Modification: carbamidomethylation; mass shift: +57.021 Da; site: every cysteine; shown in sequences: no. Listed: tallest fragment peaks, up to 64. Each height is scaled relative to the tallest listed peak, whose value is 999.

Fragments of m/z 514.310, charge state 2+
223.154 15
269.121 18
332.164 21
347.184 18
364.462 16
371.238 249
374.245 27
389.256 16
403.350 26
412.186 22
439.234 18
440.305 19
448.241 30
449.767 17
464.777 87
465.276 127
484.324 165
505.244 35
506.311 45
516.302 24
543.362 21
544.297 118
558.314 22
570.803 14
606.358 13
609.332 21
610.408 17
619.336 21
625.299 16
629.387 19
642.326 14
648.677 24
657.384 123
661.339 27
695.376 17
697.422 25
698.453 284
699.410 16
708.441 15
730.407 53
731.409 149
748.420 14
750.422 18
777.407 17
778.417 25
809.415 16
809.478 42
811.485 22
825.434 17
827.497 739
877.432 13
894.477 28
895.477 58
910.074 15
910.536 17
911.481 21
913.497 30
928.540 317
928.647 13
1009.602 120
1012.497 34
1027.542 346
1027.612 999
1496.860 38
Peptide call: VTEK(hib)IPVR
Estimated confidence: 90%
Formula: C46H82N12O14; Monoisotopic mass: 1026.6073 Da; Bonds covered: 5 of 7; Protein match: Heterogeneous nuclear ribonucleoprotein U (Hnrnpu, Q8VEK3); Precursor neutral mass: 1026.605 Da
Peak annotations:
223.154 15 ?
269.121 18 ?
332.164 21 ?
347.184 18 ?
364.462 16 ?
371.238 249 y3
374.245 27 ?
389.256 16 ?
403.350 26 ?
412.186 22 ?
439.234 18 ?
440.305 19 ?
448.241 30 ?
449.767 17 ?
464.777 87 y7++
465.276 127 ?
484.324 165 y4
505.244 35 ?
506.311 45 ?
516.302 24 a4
543.362 21 ?
544.297 118 b4
558.314 22 internal-TEK(hib)I
570.803 14 ?
606.358 13 ?
609.332 21 ?
610.408 17 ?
619.336 21 ?
625.299 16 ?
629.387 19 a5
642.326 14 ?
648.677 24 ?
657.384 123 b5
661.339 27 ?
695.376 17 ?
697.422 25 ?
698.453 284 y5
699.410 16 ?
708.441 15 ?
730.407 53 ?
731.409 149 ?
748.420 14 ?
750.422 18 ?
777.407 17 ?
778.417 25 ?
809.415 16 ?
809.478 42 y6-H2O
811.485 22 ?
825.434 17 ?
827.497 739 y6
877.432 13 ?
894.477 28 ?
895.477 58 ?
910.074 15 ?
910.536 17 y7-H2O
911.481 21 ?
913.497 30 ?
928.540 317 y7
928.647 13 ?
1009.602 120 ?
1012.497 34 ?
1027.542 346 ?
1027.612 999 p
1496.860 38 ?

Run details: Organism of origin: Mus musculus. Sample details: material: kidney. For digestion, trypsin was used. The instrument in this experiment was timsTOF Pro. Charge deconvolution was applied to those fragments whose charge was readable.